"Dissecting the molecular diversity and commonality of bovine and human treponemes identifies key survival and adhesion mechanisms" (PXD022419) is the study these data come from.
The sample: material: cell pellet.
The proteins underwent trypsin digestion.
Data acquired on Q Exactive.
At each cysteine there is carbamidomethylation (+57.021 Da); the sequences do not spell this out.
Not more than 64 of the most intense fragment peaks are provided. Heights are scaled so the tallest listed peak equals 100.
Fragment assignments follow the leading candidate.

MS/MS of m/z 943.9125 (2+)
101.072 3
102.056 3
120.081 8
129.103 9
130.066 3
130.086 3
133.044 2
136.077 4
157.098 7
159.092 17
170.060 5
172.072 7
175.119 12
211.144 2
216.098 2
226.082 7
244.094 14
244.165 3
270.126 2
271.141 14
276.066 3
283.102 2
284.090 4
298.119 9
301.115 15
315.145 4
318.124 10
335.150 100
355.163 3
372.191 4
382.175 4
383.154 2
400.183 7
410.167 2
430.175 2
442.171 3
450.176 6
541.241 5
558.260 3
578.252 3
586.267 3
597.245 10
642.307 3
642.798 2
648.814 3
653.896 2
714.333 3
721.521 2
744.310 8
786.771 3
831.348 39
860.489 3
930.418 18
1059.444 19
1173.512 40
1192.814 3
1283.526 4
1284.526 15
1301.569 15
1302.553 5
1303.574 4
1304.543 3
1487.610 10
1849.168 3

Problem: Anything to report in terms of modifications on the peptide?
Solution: No, there is none to report.

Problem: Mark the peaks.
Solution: 101.072 = imm Q, 102.056 = imm E, 120.081 = imm F, 129.103 = a2, 133.044 = imm C(cam), 157.098 = b2, 159.092 = imm W, 172.072 = internal GN, 175.119 = y1, 216.098 = internal NE-CO, 226.082 = internal NE-H2O, 244.094 = internal NE, 271.141 = b3, 276.066 = internal DC, 283.102 = internal GNE-H2O, 301.115 = internal GNE, 315.145 = internal WQ, 318.124 = y2-NH3, 335.150 = y2, 372.191 = a4, 382.175 = b4-H2O, 383.154 = b4-NH3, 400.183 = b4, 430.175 = internal NEW, 450.176 = y3, 578.252 = y9-H2O²⁺, 586.267 = b5, 597.245 = y4, 714.333 = b6, 744.310 = y5, 831.348 = y6, 930.418 = y7, 1059.444 = y8, 1173.512 = y9, 1284.526 = y10-NH3, 1301.569 = y10

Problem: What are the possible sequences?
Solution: VGNEWQNEVSFFDCR
Probability: 99%

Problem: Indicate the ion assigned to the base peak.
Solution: The ion at m/z 335.150 is y2, corresponding to the last 2 residues (CR), charge 1+.

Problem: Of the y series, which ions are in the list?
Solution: y1, y2, y3, y4, y5, y6, y7, y8, y9 and y10.

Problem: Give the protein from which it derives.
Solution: Single-stranded DNA-binding protein (ssb, A0A5C0R971, Treponema phagedenis), residues 41 to 55.